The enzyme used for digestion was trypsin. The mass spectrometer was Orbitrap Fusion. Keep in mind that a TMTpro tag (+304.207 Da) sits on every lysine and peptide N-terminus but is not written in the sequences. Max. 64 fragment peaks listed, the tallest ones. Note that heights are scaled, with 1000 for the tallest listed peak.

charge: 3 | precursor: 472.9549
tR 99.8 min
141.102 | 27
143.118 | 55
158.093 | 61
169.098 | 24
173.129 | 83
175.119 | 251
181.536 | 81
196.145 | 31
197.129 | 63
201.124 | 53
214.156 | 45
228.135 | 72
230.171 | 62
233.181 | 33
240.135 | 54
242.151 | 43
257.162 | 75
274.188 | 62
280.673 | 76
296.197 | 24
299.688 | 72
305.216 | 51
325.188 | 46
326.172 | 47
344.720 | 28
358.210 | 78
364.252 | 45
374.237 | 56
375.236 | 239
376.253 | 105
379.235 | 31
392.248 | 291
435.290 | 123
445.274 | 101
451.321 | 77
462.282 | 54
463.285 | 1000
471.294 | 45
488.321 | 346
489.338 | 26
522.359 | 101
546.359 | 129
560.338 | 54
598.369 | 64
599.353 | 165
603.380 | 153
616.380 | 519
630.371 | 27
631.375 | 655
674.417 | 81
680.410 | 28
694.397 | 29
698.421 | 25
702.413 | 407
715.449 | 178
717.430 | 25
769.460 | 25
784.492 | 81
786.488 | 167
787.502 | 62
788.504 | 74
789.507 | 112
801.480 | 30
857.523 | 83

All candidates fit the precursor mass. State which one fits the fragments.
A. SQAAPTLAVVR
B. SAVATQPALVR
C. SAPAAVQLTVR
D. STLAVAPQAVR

Option C.

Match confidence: very high
Peak identities:
- 463.285: b2
- 631.375: b4
- 616.380: y5
- 702.413: b5
- 488.321: y4
- 392.248: b1
- 175.119: y1
- 375.236: y3
- 715.449: y6
- 786.488: y7
- 599.353: y5-NH3
- 603.380: a4
- 435.290: a2
- 445.274: b2-H2O
- 173.129: internal TV-CO
- 857.523: y8
- 674.417: a5
- 358.210: y3-NH3
- 257.162: y2-NH3
- 299.688: y5-H2O^2
- 228.135: internal VQ
- 598.369: y5-H2O
- 274.188: y2
- 158.093: y1-NH3
- 240.135: internal APA
- 560.338: b3
- 201.124: internal TV
- 305.216: intact tag
- 364.252: a1
- 471.294: y4-NH3
- 214.156: internal QL-CO
- 242.151: internal QL
- 801.480: b6
- 141.102: internal AP-CO
- 769.460: y7-NH3
- 698.421: y6-NH3
- 169.098: internal AP